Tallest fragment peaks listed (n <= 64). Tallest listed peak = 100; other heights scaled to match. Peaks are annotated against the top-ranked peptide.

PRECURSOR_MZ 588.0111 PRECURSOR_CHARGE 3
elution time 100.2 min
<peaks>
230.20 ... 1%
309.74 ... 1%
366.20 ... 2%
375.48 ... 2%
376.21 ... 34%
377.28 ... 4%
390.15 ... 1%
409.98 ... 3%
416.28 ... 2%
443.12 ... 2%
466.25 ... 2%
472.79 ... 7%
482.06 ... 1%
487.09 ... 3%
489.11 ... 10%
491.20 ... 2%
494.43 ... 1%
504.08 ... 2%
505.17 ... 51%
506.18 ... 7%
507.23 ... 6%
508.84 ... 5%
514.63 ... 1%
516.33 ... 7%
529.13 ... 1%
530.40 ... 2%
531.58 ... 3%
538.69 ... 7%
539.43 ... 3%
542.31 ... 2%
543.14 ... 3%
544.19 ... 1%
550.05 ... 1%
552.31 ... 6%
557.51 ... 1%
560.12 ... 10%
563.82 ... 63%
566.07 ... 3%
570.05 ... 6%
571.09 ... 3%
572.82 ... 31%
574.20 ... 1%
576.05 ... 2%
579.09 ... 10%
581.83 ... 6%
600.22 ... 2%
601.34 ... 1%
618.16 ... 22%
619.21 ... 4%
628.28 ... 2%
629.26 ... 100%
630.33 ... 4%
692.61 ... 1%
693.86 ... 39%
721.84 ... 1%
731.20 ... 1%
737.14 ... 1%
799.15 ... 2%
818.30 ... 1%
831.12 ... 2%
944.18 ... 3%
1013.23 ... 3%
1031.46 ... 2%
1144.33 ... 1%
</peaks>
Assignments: 376.21: y1 | 489.11: y2 | 560.12: y3 | 516.33: y7^2 | 693.86: b10^2 | 543.14: y3-17 | 377.28: y1+i
Shortlist:
1. (tmt)-MELQTLQEALK(tmt) (prob. 70%)
2. (tmt)-SFLYQYLLEK(tmt) (prob. 10%)

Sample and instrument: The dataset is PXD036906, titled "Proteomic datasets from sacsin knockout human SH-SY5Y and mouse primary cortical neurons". Species of origin: Mus musculus. The digest was prepared with trypsin. Precursors were fragmented using CID. Expect fragment mass errors of up to 0.5 m/z.